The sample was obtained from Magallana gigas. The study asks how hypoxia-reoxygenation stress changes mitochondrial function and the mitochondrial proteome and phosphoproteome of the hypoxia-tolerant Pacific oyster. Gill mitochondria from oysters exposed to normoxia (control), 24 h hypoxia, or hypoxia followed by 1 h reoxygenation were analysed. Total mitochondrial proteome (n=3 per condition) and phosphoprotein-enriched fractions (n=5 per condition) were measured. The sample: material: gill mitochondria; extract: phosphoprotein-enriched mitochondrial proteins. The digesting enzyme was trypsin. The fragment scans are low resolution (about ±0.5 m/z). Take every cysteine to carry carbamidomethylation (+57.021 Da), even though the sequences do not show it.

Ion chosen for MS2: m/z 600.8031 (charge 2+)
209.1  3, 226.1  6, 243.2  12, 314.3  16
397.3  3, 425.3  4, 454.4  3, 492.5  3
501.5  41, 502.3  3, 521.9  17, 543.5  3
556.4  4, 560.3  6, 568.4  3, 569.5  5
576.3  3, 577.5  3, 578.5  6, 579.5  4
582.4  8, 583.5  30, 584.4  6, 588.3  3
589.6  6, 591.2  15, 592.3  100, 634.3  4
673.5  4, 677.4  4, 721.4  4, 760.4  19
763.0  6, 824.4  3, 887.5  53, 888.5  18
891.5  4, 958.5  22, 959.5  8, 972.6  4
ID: NQAPITSVYHA (very strong, 99%)
Molecular formula: C53H81N15O17 | Intensity explained: 31% | Backbone bonds with an ion: 4 of 10 | Measured neutral mass: 1199.592 Da | Order not shown by the fragments: N1-Q2, P4-I5, S7-A11
Marked peaks:
209.1 y2-H2O
226.1 b2-NH3
243.2 b2
314.3 b3
576.3 y5
677.4 y6
887.5 y8
888.5 y8 M+1
958.5 y9
959.5 y9 M+1